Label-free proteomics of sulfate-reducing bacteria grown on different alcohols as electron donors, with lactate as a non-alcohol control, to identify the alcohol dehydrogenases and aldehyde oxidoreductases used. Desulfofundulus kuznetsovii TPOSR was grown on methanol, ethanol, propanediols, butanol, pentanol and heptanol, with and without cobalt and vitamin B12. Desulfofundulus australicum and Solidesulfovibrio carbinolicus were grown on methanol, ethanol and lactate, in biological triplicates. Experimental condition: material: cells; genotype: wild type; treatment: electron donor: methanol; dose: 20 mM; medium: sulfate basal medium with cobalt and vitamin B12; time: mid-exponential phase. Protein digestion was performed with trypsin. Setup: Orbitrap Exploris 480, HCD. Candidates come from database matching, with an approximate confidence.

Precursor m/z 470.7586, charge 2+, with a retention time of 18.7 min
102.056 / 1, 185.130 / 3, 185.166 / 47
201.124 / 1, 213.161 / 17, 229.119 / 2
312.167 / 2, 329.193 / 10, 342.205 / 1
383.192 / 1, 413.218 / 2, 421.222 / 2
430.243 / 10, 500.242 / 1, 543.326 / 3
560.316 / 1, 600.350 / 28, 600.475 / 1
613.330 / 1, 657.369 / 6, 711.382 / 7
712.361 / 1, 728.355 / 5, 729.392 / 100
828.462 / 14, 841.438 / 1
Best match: VLDIMHGR, confident
Mods: none
Molecular formula: C40H69N13O11S
Precursor error: +7.0 ppm
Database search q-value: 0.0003
From protein: 3D domain-containing protein (C3Y92_13685, A0A4P6HMF0)
Location: 132-139
Measured neutral mass: 939.503 Da
Residues the ladder does not order: M5-R8
Fragment matches: a2+ (185.166), b2+ (213.161), internal LDI (342.205), y7++ (421.222), y4+ (500.242), y5+ (613.330), y6+ (728.355), y7+ (841.438)